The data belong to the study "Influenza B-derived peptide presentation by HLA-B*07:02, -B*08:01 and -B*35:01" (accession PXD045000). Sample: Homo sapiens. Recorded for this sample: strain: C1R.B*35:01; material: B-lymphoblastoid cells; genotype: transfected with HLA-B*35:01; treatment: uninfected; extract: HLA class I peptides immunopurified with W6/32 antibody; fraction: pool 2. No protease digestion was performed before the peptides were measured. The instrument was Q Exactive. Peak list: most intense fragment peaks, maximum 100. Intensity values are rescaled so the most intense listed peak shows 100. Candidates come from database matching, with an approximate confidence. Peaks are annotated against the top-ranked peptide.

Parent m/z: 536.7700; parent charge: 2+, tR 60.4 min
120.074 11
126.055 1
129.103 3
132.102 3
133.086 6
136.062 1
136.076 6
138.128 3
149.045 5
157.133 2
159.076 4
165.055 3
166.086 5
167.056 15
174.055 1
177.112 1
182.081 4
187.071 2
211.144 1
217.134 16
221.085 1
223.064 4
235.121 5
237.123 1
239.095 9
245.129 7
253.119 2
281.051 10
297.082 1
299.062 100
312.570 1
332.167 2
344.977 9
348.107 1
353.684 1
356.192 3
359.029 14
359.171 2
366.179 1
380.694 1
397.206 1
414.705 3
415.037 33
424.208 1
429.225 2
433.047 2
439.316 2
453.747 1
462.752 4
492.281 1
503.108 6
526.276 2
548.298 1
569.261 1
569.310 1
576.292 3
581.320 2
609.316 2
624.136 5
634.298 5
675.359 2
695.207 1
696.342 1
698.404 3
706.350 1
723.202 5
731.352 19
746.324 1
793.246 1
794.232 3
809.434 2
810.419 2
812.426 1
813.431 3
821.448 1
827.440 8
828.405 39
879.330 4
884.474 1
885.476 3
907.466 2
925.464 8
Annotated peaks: 166.086 y1 +F, 253.119 y2 +S, 634.298 y5 +PHF, 731.352 y6 +P, 366.179 y6²⁺, 828.405 y7 +P, 414.705 y7²⁺, 925.464 y8 +P, 245.129 b2 +FP, 217.134 a2, 429.225 internal PPPH, 526.276 internal PPPPH, 576.292 internal PPPHF
Suggested sequence: FPPPPHFSF (confident)
Monoisotopic mass: 1071.5178 Da
Error: +7.1 ppm
Matched intensity: 25%
Backbone bonds with an ion: 6 of 8
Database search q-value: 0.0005
Organism: Homo sapiens
Measured neutral mass: 1071.525 Da
Stretches of unproven order: P5-F7